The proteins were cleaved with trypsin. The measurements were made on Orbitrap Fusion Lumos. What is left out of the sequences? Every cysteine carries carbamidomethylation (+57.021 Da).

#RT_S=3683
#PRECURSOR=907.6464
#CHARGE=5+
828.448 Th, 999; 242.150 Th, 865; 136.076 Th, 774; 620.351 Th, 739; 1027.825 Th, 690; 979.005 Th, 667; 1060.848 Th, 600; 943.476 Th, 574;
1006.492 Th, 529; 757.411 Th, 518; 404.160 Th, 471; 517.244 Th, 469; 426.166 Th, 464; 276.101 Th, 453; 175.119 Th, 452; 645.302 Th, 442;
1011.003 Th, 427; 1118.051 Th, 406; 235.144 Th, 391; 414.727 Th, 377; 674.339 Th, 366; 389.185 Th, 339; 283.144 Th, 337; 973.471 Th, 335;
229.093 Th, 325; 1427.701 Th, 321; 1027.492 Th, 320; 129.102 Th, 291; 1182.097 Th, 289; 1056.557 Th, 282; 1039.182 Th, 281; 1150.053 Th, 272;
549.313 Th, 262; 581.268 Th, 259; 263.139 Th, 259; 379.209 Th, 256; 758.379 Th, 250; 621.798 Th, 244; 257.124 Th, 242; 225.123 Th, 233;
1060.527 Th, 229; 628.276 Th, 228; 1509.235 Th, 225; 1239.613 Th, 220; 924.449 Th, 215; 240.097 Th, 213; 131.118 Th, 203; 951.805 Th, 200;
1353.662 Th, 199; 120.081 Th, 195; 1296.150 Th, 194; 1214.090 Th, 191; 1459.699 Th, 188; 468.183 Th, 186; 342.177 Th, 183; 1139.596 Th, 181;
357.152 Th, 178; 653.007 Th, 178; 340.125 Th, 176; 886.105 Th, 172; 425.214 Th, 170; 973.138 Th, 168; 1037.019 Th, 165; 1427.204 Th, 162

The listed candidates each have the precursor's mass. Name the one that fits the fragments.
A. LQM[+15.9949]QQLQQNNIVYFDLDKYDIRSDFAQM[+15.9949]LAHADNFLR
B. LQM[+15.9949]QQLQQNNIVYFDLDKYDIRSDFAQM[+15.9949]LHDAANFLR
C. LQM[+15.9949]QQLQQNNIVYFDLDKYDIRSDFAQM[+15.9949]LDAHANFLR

LQM[+15.9949]QQLQQNNIVYFDLDKYDIRSDFAQM[+15.9949]LDAHANFLR, labeled C. Matching the b and y ions to the spectrum gives 16 for A, 17 for B and 20 for C.

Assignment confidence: secure, 99%
Fragment annotation: 120.08 imm F; 136.08 imm Y; 175.12 y_1; 225.12 b_2-17; 229.09 int(NN); 235.14 int(VY-28); 242.15 b_2; 257.12 int(QQ); 263.14 int(VY); 276.10 int(QM[+15.9949]); 342.18 int(NNI); 357.15 int(QNN); 379.21 y_6^2; 389.19 b_3; 404.16 int(QM[+15.9949]Q); 414.73 y_7^2; 426.17 int(YFD); 517.24 b_4; 549.31 y_4; 620.35 y_5; 628.28 b_5-17; 645.30 b_5; 674.34 y_17^3; 757.41 y_6; 758.38 b_6; 828.45 y_7; 943.48 y_8; 973.14 y_24^3; 973.47 y_24^3 iso1; 979.01 y_17-64^2; 1011.00 y_17^2; 1027.49 y_25^3; 1027.83 y_25^3 iso1; 1056.56 y_9; 1118.05 y_19-64^2; 1139.60 y_10-64; 1150.05 y_19^2; 1182.10 y_20-64^2; 1214.09 y_20^2; 1427.20 b_23-17^2; 1427.70 b_23-17^2 iso1